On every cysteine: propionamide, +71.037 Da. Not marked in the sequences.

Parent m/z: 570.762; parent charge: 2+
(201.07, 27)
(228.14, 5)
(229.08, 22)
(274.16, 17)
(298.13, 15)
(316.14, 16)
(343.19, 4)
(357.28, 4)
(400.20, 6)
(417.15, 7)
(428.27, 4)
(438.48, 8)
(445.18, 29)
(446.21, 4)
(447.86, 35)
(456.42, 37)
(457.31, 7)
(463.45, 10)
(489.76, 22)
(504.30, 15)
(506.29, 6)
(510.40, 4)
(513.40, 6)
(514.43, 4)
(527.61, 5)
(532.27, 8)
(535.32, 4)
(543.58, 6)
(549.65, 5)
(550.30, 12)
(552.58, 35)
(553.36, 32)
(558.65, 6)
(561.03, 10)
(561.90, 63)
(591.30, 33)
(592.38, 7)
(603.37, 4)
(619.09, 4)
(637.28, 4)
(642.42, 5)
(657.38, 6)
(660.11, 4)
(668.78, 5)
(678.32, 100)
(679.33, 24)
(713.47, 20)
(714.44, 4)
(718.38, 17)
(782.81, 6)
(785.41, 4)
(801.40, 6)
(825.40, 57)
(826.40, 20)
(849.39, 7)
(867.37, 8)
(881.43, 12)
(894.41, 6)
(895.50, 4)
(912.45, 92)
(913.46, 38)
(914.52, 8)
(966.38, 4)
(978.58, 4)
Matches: {"DLSFSSDDVR": "very strong, 99%"}
Mods: none | Cleavages seen: 8 of 9 | Precursor neutral mass: 1139.509 Da | Residues the ladder does not order: none
Labelled peaks:
a2 201.07
b2 229.08
y2 274.16
b3-H2O 298.13
b3 316.14
b4-H2O 445.18
y8-H2O++ 447.86
y4 504.30
y9++ 513.40
b5-H2O 532.27
b5 550.30
precursor-H2O++ 561.90
y5 591.30
y5 13C 592.38
b6 637.28
y6 678.32
y6 13C 679.33
y7 825.40
y7 13C 826.40
b8-H2O 849.39
b8 867.37
y8-H2O 894.41
y8-H2O 13C 895.50
y8 912.45
y8 13C 913.46
b9 966.38

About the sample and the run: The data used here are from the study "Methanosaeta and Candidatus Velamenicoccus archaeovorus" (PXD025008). Sample details: run type: fraction series; organism: Methanosaeta and Candidatus Velamenicoccus archaeovorus (enrichment culture); material: cells; medium: methanogenic medium with limonene as carbon source; extract: 10 000 S pellet (10kS cells); fraction: gel slice 04. Peptides were generated by digestion with trypsin. Instrument: LTQ Orbitrap Velos; fragmentation: CID. Fragment masses are of low resolution, good to about 0.5 m/z.